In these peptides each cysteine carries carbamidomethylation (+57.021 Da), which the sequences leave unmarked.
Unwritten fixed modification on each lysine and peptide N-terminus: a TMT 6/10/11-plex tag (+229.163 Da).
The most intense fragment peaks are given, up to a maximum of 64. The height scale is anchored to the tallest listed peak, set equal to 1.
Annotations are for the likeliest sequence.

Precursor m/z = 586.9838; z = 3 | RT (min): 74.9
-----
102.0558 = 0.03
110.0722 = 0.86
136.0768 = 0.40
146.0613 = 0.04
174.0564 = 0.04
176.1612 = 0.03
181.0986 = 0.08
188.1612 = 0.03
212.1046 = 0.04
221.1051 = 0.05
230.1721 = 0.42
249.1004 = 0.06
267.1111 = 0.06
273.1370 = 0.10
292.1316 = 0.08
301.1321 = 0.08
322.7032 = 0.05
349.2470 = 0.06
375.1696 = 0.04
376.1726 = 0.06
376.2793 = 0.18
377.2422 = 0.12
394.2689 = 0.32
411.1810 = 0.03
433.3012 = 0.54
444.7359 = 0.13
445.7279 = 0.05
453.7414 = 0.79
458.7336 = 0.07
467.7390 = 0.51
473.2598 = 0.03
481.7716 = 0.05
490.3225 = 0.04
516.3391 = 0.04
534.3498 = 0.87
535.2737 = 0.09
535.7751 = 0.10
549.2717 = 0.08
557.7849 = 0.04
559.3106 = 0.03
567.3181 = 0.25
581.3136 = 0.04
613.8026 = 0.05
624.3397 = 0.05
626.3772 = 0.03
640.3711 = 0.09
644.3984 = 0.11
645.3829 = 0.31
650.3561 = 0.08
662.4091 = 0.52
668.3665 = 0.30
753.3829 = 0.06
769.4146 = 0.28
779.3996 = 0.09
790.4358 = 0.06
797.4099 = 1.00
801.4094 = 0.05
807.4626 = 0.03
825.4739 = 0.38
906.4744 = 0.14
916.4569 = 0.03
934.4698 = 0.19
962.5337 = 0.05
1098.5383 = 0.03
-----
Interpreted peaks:
376.2793 → y(1)
433.3012 → y(2)
534.3498 → y(3)
662.4091 → y(4)
825.4739 → y(5)
962.5337 → y(6)
481.7716 → y(6)++
377.2422 → b(1)
567.3181 → b(2)
668.3665 → b(3)
797.4099 → b(4)
934.4698 → b(5)
467.7390 → b(5)++
549.2717 → b(6)++
516.3391 → y(3)-H2O
644.3984 → y(4)-H2O
645.3829 → y(4)-NH3
322.7032 → y(4)-H2O++
807.4626 → y(5)-H2O
473.2598 → y(6)-NH3++
650.3561 → b(3)-H2O
779.3996 → b(4)-H2O
916.4569 → b(5)-H2O
458.7336 → b(5)-H2O++
349.2470 → a(1)
640.3711 → a(3)
769.4146 → a(4)
906.4744 → a(5)
581.3136 → precursor-NH3+++
249.1004 → internal-EH-H2O
267.1111 → internal-EH
273.1370 → internal-HY-CO
292.1316 → internal-W(kyn)T
301.1321 → internal-HY
102.0558 → immonium E
110.0722 → immonium H
136.0768 → immonium Y
230.1721 → intact tag
Assignment: FW(kyn)TEHYQTGK, probability 0.90
Formula: C76[13C]8H121N17[15N]2O22; Calculated mass: 1757.9143 Da; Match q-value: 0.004; From protein: Transcriptional regulator, AraC family (Dhaf_0011, B8FXX5); Location: 159-168; Taxon: Desulfitobacterium hafniense; Measured neutral mass: 1757.930 Da; Residues the ladder does not order: none

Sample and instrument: The material is from Desulfitobacterium hafniense DCB-2. Sample conditions: strain: DCB-2; material: cells; extract: OFF-Gel peptide fraction; fraction: 09. Digestion protease: trypsin. MS2 spectra: HCD, acquired on Orbitrap Fusion Lumos.